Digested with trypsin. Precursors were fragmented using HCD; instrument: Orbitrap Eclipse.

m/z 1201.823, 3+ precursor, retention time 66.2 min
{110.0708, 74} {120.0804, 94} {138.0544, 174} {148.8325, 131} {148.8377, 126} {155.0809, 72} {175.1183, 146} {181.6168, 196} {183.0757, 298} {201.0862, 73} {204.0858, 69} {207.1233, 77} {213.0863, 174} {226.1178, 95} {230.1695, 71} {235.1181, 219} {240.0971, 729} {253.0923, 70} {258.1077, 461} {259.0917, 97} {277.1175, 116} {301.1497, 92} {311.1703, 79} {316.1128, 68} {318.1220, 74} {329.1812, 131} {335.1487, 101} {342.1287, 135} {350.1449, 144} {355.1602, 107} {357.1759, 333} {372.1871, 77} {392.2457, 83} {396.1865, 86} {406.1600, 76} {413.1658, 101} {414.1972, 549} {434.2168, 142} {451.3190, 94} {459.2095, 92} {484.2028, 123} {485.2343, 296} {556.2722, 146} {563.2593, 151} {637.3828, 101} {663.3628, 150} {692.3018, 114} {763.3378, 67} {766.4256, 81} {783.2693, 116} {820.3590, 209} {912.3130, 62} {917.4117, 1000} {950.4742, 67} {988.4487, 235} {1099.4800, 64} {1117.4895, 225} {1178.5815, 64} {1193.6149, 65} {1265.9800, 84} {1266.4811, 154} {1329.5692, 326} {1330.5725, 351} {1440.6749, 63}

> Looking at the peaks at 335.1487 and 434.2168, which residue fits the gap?
A gap of 99.0681 fits valine (V), residue mass 99.0684.

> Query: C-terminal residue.
It is arginine (R).

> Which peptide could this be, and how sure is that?
[Acetyl]-ASGVGAAFEELPHDGTC[Carbamidomethyl]DEC[Carbamidomethyl]EPDEAPGAEEVC[Carbamidomethyl]R
Reliability: firm
Runners-up: none

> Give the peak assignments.
mz,ion
175.12,y(1)
335.15,y(2)
434.22,y(3)
563.26,y(4)
692.30,y(5)
763.34,y(6)
820.36,y(7)
917.41,y(8)
459.21,y(8)^2
988.45,y(9)
1117.49,y(10)
1329.57,y(12)
201.09,b(2)
258.11,b(3)
357.18,b(4)
414.20,b(5)
485.23,b(6)
556.27,b(7)
318.12,y(2)-NH3
1099.48,y(10)-H2O
183.08,b(2)-H2O
240.10,b(3)-H2O
396.19,b(5)-H2O
329.18,a(4)
155.08,int PG
207.12,int PH-CO
213.09,int PD
226.12,int APG
235.12,int PH
253.09,int HD
259.09,int EE
277.12,int FE
301.15,int SGVG
316.11,int DEA
342.13,int EPD
350.14,int PHD
355.16,int EAPG
406.16,int FEE
413.17,int PDEA
484.20,int PGAEE
110.07,imm. H
120.08,imm. F
1330.57,y(12) 13C
Likely interfering peptide: [TMTpro]-SVGDGETVEFDVVEGEK[TMTpro] [z=2] - y(1) 451.32, y(3) 637.38, b(4) 663.36, y(4) 766.43, b(7) 950.47, b(9) 1178.58, b(11) 1440.67